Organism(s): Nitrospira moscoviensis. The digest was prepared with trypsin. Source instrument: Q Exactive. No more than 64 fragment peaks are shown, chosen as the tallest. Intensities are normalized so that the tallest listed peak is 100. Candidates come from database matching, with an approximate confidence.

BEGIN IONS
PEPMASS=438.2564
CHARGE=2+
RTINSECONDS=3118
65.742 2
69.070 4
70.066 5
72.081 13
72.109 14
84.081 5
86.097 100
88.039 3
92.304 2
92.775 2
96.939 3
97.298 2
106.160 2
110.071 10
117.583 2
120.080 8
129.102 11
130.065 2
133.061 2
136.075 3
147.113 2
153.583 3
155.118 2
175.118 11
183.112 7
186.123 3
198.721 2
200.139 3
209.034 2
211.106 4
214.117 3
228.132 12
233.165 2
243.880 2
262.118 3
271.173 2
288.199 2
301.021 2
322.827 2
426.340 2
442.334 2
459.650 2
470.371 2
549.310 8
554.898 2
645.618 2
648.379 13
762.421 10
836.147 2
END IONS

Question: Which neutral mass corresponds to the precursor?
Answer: Computed: 874.498 Da. Method: (m/z − 1.00728) × 2.

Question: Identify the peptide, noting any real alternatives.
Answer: INVNFLR (confidence 0.99)

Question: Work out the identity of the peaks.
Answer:
ion	m/z
y1	175.118
y2	288.199
y4	549.310
y5	648.379
y6	762.421
b2	228.132
y2-NH3	271.173
b2-NH3	211.106
a2	200.139
internal NV-CO	186.123
internal NV	214.117
internal NF	262.118
Imm-V	72.081
Imm-L/I	86.097
Imm-F	120.080

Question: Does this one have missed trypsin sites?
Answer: None present.

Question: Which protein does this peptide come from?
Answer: Spore protein YkvP/CgeB glycosyl transferase-like domain-containing protein (NITMOv2_3504, A0A0K2GG22), residues 245 to 251.

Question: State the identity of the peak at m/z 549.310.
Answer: m/z 549.310, ion y4, the last 4 residues (NFLR), charge 1+.